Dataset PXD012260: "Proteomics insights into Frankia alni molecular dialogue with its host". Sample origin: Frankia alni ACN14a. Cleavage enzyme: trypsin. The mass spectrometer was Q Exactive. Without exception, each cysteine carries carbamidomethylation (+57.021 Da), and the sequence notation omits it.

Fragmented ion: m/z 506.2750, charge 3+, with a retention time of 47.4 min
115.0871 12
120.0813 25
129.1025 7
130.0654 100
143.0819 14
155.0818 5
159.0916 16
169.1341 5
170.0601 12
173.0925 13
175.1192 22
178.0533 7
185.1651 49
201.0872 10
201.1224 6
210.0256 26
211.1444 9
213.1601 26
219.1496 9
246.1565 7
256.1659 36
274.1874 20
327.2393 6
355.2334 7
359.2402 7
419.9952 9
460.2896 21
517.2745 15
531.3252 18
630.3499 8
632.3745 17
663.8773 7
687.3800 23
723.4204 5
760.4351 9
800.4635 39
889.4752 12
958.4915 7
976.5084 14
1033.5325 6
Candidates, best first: {"AALVWSEQTATLAR": "99%"}
PTMs: none | Precursor mass error: -0.9 ppm | Measured neutral mass: 1515.803 Da
Fragment ions:
115.09 → a2
143.08 → b2
159.09 → immonium W
175.12 → y1
246.16 → y2
256.17 → b3
327.24 → a4
355.23 → b4
359.24 → y3
460.29 → y4
531.33 → y5
632.37 → y6
760.44 → y7
889.48 → y8
958.49 → y9-H2O
976.51 → y9